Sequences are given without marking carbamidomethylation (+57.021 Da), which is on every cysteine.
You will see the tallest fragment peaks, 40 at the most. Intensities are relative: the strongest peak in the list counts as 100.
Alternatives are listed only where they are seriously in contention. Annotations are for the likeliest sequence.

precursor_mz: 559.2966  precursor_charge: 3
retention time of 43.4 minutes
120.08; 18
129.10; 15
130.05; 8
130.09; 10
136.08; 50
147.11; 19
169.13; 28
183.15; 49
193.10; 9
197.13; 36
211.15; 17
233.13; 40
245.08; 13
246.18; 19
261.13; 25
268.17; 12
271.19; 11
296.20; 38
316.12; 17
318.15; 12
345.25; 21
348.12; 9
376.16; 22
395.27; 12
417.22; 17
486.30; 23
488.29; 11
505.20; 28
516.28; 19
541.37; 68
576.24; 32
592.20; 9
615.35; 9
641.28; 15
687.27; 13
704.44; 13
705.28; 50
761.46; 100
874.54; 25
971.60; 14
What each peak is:
  761.46 y7
  541.37 y5
  136.08 immonium Y
  705.28 b6
  183.15 internal-PL-CO
  233.13 a2
  296.20 internal-PVV
  197.13 b2-CH4SO
  576.24 b5
  505.20 b4
  874.54 y8
  261.13 b2
  486.30 y9++
  376.16 b3
  345.25 y3
  246.18 y2
  147.11 y1
  211.15 internal-PL
  316.12 internal-DEA
  417.22 internal-GYPV
  129.10 y1-H2O
  641.28 b6-CH4SO
  971.60 y9
  687.27 b6-H2O
  704.44 y6
  245.08 internal-DE
  395.27 internal-PVVV
  318.15 internal-GYP
  268.17 internal-PLG
  271.19 y5++
  130.09 y1-NH3
Putative peptide: M(ox)IDEAEPLGYPVVVK (almost certain, 99%)
Molecular formula: C76H122N16O24S; Precursor error: +8.4 ppm; Share of listed intensity explained: 87%; Cleavages seen: 12 of 14; Protein match: N-acetylaspartylglutamate synthase A (RIMKLA, Q8IXN7); Position in protein: 140-154; Protein's organism: Homo sapiens; Stretches of unproven order: M1-I2, P11-V12

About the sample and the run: The sample was prepared from Homo sapiens. The digesting enzyme was trypsin. Frag. method: HCD.